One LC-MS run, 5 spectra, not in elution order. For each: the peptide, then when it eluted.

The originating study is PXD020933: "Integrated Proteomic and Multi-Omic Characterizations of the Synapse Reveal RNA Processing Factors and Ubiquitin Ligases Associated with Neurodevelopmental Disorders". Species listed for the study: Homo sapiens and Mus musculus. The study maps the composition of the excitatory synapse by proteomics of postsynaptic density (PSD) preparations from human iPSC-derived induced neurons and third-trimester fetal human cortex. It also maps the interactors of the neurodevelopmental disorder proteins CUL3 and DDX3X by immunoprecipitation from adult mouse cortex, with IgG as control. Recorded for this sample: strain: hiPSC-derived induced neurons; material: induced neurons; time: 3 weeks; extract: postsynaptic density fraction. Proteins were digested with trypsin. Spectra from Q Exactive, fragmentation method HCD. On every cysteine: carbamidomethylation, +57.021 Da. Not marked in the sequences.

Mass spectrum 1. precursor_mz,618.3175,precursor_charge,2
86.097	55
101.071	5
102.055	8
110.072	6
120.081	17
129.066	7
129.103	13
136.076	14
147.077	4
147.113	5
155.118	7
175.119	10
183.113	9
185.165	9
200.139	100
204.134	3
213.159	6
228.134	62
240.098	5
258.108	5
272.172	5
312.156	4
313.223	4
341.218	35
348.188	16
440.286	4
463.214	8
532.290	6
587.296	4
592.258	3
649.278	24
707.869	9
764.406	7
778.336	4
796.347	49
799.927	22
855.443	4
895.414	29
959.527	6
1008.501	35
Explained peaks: 147.113 is y_1 +K; 204.134 is y_2 +G; 348.188 is y_4 +GS; 463.214 is y_5 +D; 592.258 is y_6 +E; 649.278 is y_7 +G; 796.347 is y_8 +F; 895.414 is y_9 +V; 1008.501 is y_10 +L; 228.134 is b_2 +NI; 341.218 is b_3 +L; 440.286 is b_4 +V; 129.103 is y_1-H2O; 778.336 is y_8-H2O; 200.139 is a_2; 313.223 is a_3; 185.165 is internal LV-CO; 213.159 is internal LV; 86.097 is Imm-L/I; 102.055 is Imm-E; 120.081 is Imm-F
Leading candidate: NILVFGEDGSGK
Conf.: high
Other candidates: none
Eluted at 54.3 min

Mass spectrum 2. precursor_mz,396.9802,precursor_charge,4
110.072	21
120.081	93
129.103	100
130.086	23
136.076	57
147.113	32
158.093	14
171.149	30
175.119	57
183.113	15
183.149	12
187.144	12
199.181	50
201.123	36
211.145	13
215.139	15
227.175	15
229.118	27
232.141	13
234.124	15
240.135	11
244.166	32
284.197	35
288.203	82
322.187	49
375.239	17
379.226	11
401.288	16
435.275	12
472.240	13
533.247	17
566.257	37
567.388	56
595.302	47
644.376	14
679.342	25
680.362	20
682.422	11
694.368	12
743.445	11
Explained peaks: 175.119 is y_1 +R; 288.203 is y_2 +L; 401.288 is y_3 +I; 644.376 is y_5 +NE; 743.445 is y_6 +V; 472.240 is b_4; 158.093 is y_1-NH3; 211.145 is b_2-NH3
Leading candidate: VKEDLEKVNEILR
Conf.: high
Other candidates: none
Eluted at 42.5 min

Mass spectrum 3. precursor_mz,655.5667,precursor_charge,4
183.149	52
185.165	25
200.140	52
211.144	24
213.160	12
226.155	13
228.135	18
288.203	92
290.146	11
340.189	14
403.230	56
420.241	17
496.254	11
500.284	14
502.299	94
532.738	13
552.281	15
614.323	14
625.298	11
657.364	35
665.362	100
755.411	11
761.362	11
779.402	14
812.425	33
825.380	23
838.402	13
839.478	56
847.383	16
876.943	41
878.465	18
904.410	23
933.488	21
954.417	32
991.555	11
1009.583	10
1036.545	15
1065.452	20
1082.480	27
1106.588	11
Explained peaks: 290.146 is y_2 +DR; 403.230 is y_3 +I; 502.299 is y_4 +V; 665.362 is y_5 +Y; 812.425 is y_6 +F; 1082.480 is y_19²⁺; 213.160 is b_2 +LV; 779.402 is b_7; 878.465 is b_8 +V; 991.555 is b_9 +I; 1106.588 is b_10 +D; 761.362 is b_14²⁺; 847.383 is b_16²⁺ +GD; 904.410 is b_17²⁺ +N; 185.165 is a_2
Leading candidate: LVKDGEHVIDQGDDGDNFYVIDR
Conf.: high
Other candidates: none
Another precursor seems to contribute: PLENLEEEGLPKNPDLR [z=3] - 211.144 is b_2; 288.203 is y_2; 340.189 is b_3; 500.284 is y_4; 614.323 is y_5; 839.478 is y_7; 1009.583 is y_9
Eluted at 53.3 min

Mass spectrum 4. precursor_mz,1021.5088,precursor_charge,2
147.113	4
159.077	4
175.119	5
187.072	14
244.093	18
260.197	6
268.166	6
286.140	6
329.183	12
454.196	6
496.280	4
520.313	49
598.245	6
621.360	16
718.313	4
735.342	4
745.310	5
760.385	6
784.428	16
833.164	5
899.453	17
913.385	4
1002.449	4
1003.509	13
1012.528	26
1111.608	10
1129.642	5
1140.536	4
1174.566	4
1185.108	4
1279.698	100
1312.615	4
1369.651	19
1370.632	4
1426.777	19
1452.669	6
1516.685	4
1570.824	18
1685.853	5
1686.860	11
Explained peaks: 147.113 is y_1 +K; 260.197 is y_2 +L; 520.313 is y_4 +PY; 621.360 is y_5 +T; 784.428 is y_6 +Y; 899.453 is y_7 +D; 1012.528 is y_8 +I; 1111.608 is y_9 +V; 1279.698 is y_11 +PA; 1426.777 is y_12 +F; 1570.824 is y_14 +GS; 1685.853 is y_15 +D; 187.072 is b_2 +GE; 244.093 is b_3 +G; 454.196 is b_5-H2O; 598.245 is b_7-H2O; 745.310 is b_8-H2O; 159.077 is a_2; 268.166 is internal PAV; 286.140 is internal GLD; 496.280 is internal PAVID
Leading candidate: GEGLDGSFPAVIDYTPYLK
Conf.: high
Other candidates: none
Eluted at 88.6 min

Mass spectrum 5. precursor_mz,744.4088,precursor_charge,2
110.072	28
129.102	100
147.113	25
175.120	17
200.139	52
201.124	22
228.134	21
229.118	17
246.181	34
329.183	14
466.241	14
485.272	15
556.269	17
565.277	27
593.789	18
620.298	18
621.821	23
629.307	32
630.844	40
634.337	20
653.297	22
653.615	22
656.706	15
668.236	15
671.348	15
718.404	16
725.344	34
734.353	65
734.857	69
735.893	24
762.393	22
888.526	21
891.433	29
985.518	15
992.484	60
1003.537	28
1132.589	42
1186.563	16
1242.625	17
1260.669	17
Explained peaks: 147.113 is y_1 +K; 246.181 is y_2 +V; 718.404 is y_7; 888.526 is y_9 +GI; 1003.537 is y_10 +D; 1132.589 is y_11 +E; 1260.669 is y_12 +K; 630.844 is y_12²⁺; 228.134 is b_2 +NL; 485.272 is b_4 +KE; 1242.625 is b_12; 621.821 is b_12²⁺; 671.348 is b_13²⁺ +V; 129.102 is y_1-H2O; 985.518 is y_10-H2O; 200.139 is a_2; 735.893 is parent-NH3²⁺; 329.183 is internal GISA
Leading candidate: NLKEDGISAAKDVK
Conf.: high
Other candidates: none
Eluted at 24.7 min